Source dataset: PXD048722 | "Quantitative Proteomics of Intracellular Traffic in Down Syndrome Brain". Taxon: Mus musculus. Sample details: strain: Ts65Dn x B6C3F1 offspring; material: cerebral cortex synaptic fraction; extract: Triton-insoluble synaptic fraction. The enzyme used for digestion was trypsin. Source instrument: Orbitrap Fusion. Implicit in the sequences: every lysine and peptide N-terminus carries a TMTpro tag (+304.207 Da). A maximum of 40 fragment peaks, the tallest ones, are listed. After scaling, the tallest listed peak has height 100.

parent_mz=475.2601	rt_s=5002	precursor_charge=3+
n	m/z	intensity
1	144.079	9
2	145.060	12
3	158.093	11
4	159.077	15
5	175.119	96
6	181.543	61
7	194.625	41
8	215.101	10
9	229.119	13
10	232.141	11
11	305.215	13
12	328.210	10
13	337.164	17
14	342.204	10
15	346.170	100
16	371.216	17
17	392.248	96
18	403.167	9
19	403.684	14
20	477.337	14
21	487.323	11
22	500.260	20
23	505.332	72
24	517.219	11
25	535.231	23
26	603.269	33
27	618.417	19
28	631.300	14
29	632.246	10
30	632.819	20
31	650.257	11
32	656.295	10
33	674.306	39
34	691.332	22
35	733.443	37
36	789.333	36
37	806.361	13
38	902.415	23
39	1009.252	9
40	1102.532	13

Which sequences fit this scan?
SLLDACEGRR (0.99)

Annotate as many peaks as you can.
158.09 = y1-NH3, 175.12 = y1, 194.63 = y3 2+, 229.12 = LD internal, 305.22 = intact tag, 337.16 = y6-H2O 2+, 342.20 = LLD internal, 346.17 = y6 2+, 371.22 = y3-NH3, 392.25 = b1, 403.17 = LDAC internal, 403.68 = y7 2+, 477.34 = a2, 487.32 = b2-H2O, 500.26 = y4-NH3, 505.33 = b2, 603.27 = y5-NH3, 618.42 = b3, 674.31 = y6-NH3, 691.33 = y6, 733.44 = b4, 789.33 = y7-NH3, 806.36 = y7, 902.42 = y8-NH3

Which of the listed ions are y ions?
y1, y3, y6 and y7.

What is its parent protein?
Spectrin beta chain, non-erythrocytic 1 (Sptbn1, Q62261), residues 1895 to 1904.

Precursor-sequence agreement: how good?
Theory gives m/z 475.2597; the error is then +0.8 ppm.